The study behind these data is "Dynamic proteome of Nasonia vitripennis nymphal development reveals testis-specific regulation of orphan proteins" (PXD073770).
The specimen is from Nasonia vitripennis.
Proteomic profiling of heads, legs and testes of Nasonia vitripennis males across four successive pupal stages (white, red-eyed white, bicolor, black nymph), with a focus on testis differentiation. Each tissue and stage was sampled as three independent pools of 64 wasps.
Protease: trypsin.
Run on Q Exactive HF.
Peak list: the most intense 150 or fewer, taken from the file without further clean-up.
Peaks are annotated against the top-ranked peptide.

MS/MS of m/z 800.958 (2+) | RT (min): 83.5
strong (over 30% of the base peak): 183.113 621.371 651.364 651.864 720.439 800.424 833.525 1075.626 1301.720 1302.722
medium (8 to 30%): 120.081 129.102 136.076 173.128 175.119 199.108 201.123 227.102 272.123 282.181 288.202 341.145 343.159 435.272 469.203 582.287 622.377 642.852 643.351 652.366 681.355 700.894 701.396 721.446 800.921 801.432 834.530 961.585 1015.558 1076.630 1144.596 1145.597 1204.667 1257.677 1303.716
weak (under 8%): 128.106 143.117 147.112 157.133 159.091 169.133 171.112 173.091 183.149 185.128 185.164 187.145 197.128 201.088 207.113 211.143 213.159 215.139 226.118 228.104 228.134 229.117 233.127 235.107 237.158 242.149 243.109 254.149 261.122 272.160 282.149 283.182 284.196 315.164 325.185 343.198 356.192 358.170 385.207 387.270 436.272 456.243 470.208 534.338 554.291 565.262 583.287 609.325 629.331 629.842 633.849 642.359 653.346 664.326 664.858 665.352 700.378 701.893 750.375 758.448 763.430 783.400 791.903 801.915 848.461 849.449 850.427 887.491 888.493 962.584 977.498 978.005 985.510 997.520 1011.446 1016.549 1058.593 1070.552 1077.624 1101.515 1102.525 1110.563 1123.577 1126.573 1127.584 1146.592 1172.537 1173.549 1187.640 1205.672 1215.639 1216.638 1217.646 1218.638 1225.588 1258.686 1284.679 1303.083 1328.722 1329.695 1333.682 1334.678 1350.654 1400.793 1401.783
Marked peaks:
* 1301.720 = y11
* 651.364 = y11²⁺
* 1302.722 = y11+i
* 651.864 = y11²⁺+i
* 720.439 = y6
* 183.113 = b2-H2O
* 621.371 = y5
* 1075.626 = y9
* 833.525 = y7
* 227.102 = int(PE)
* 282.181 = b3-H2O
* 175.119 = y1
* 201.123 = b2
* 120.081 = imm. F
* 700.894 = y12²⁺
* 642.852 = y11-NH3²⁺
* 1076.630 = y9+i
* 199.108 = int(PE-CO)
* 1204.667 = y10
* 341.145 = int(PEN)
* 469.203 = int(PENQ)
* 1303.716 = y11+2i
* 961.585 = y8
* 435.272 = y3
* 622.377 = y5+i
* 173.128 = a2
* 652.366 = y11²⁺+2i
* 834.530 = y7+i
* 721.446 = y6+i
* 582.287 = int(PENQL)
* 681.355 = int(PENQLV)
* 288.202 = y2
* 643.351 = y11-NH3²⁺+i
* 701.396 = y12²⁺+i
* 1205.672 = y10+i
* 962.584 = y8+i
* 642.359 = y11-H2O²⁺
* 534.338 = y4
* 1400.793 = y12
* 243.109 = int(NQ)
* 185.164 = int(LV-CO)
* 197.128 = int(VP)
* 1058.593 = y9-NH3
* 213.159 = int(LV)
* 1077.624 = y9+2i
* 470.208 = int(PENQ)+i
* 1187.640 = y10-NH3
* 701.893 = y12²⁺+2i
* 583.287 = int(PENQL)+i
* 169.133 = int(VP-CO)
* 228.104 = int(PE)+i
* 356.192 = int(NQL)
* 242.149 = int(QL)
* 750.375 = b7-H2O
* 283.182 = b3-H2O+i
* 436.272 = y3+i
Top hit: VTVPENQLVSVFLR (99%)
Modified residues: none; Share of listed intensity explained: 69%; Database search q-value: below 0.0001; Measured neutral mass: 1599.901 Da; Stretches of unproven order: V1-T2